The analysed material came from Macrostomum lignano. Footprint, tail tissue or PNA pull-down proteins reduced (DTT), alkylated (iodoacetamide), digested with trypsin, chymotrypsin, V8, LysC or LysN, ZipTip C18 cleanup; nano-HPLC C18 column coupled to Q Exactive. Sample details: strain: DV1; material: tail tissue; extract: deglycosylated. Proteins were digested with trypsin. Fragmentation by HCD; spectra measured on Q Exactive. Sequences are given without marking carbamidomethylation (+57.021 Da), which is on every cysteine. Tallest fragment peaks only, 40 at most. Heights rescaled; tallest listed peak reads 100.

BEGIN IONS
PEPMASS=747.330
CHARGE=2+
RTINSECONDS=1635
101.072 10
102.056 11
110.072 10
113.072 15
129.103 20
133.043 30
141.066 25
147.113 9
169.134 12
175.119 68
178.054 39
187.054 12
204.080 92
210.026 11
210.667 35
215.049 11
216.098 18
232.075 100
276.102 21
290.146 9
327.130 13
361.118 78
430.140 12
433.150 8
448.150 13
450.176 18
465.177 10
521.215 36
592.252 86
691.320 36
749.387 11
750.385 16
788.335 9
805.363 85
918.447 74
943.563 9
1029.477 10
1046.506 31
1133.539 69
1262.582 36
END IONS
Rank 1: CAESQLNVAACDR (99%)
Formula: C57H96N20O23S2
Theoretical neutral mass: 1492.6399 Da
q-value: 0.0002
Measured neutral mass: 1492.645 Da
Residues whose order the peaks leave open: C1-A2
Fragment ions:
imm(Q)	101.072
imm(E)	102.056
a1+	133.043
y1+	175.119
a2+	204.080
int(SQ)	216.098
b2+	232.075
y2+	290.146
b3+	361.118
b4-H2O+	430.140
y3-NH3+	433.150
b4+	448.150
y3+	450.176
y4+	521.215
y5+	592.252
y6+	691.320
y7-NH3+	788.335
y7+	805.363
y8+	918.447
y9-NH3+	1029.477
y9+	1046.506
y10+	1133.539
y11+	1262.582